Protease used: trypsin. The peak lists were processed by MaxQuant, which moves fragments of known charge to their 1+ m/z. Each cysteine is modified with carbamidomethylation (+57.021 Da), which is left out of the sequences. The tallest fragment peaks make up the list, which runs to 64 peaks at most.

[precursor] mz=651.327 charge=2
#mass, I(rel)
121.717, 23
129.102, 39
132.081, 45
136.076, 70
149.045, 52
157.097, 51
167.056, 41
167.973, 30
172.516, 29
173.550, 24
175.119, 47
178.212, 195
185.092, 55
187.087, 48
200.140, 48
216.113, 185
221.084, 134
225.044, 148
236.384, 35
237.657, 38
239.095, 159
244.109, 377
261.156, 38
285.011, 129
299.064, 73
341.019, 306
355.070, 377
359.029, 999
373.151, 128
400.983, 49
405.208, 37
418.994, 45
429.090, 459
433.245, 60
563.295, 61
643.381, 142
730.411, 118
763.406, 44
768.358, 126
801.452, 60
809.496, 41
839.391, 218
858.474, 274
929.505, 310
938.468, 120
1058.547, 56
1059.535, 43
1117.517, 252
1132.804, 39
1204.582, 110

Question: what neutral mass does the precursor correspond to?
The expression (m/z − 1.00728) × 2 evaluates to 1300.639 Da.

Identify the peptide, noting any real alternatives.
GWEAGASPLTAGGK
Confidence: 99%

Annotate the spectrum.
261.156,y3
433.245,y5
643.381,y7
730.411,y8
801.452,y9
858.474,y10
929.505,y11
1058.547,y12
244.109,b2
373.151,b3
129.102,y1-18
216.113,a2

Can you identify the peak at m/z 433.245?
The peak at m/z 433.245 is the ion y5, which here means the last 5 residues (TAGGK), charge 1+.